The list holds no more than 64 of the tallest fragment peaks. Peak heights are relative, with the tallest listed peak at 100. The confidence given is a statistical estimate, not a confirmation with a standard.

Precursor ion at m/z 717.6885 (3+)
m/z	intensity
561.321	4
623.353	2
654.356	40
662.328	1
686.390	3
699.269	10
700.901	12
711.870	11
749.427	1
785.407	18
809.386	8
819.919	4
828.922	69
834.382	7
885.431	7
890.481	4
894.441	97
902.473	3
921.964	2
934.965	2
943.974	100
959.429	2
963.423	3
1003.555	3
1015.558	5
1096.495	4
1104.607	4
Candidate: TYVMSFDGETLQRYATIR
Certainty: 90%
Calculated monoisotopic mass: 2150.0466 Da; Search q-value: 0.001; Observed mass: 2150.044 Da; Order not shown by the fragments: T1-Y2, G8-E9, T10-R13, Y14-R18
Ions assigned:
* 623.353 = y5
* 561.321 = y9²⁺
* 654.356 = y11²⁺
* 711.870 = y12²⁺
* 785.407 = y13²⁺
* 828.922 = y14²⁺
* 894.441 = y15²⁺
* 943.974 = y16²⁺
* 890.481 = y7-NH3
* 1003.555 = y8-NH3
* 1104.607 = y9-NH3
* 819.919 = y14-H2O²⁺
* 885.431 = y15-H2O²⁺
* 934.965 = y16-H2O²⁺

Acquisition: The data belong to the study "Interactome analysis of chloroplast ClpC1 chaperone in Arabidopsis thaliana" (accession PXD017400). In terms of species, the sample is from Arabidopsis thaliana. The proteins underwent trypsin digestion. The peptides were measured on Q Exactive.